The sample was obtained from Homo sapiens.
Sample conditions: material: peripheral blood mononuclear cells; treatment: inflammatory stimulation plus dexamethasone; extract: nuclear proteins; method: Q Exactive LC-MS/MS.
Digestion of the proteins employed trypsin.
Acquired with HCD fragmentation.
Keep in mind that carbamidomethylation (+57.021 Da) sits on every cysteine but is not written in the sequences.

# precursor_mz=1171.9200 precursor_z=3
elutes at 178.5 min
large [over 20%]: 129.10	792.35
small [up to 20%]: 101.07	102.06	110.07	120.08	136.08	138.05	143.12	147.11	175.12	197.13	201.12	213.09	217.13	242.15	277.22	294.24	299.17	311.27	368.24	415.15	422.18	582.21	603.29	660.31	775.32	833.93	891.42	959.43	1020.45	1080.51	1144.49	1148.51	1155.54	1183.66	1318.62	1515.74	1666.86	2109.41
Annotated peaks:
175.12,y1+ +R
422.18,y3+ +SC
582.21,y4+ +C
792.35,y6+ +PL
891.42,y7+ +V
1020.45,y8+ +E
1148.51,y9+ +Q
1318.62,y11+ +GL
1183.66,b12+
775.32,y6-NH3+
197.13,VP internal
201.12,LS internal
213.09,PD internal
242.15,LQ internal
299.17,LAN internal
101.07,imm. Q
102.06,imm. E
Potential peptides: {"VKGILSSQAEGLANGPDVLETDGLQEVPLCSCR as its M+1 isotope": "85%"}
Modifications: only the fixed ones; Explained intensity: 54%; Bond coverage: 9 of 32; Source protein: Histone-lysine N-methyltransferase EHMT1 (EHMT1, Q9H9B1); Protein positions: 491-523; Precursor neutral mass: 3512.738 Da (M+1 peak)